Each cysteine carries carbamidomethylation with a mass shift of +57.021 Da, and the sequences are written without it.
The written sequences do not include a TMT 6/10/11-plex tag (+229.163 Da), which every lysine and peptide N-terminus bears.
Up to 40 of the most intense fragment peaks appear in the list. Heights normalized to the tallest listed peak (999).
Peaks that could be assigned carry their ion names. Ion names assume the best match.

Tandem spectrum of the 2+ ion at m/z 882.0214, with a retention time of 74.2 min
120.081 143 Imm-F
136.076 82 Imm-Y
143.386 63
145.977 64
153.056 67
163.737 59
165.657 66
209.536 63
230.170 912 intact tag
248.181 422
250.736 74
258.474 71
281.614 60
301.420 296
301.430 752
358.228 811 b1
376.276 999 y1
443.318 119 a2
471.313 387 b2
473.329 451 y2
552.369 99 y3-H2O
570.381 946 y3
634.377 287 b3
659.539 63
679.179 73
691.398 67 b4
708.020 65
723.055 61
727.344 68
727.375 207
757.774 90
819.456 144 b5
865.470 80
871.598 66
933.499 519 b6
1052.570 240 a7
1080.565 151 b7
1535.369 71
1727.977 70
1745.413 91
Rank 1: QIYGQNFIPPK
P(correct): 99%
Protein match: Calcium-transporting ATPase (Atp2b3, Q0VF55)
Protein's organism: Mus musculus

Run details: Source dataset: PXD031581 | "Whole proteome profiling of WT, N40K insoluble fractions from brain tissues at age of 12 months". Origin (species): Mus musculus. Conditions of this sample: run type: fraction series; material: hippocampus; time: 12 months of age; extract: RIPA-insoluble fraction (8 M urea, 2% SDS); tmt mix: wild type and N40K transgenic; fraction: 25. The digestion used trypsin. Instrument = Q Exactive HF; fragmentation = HCD.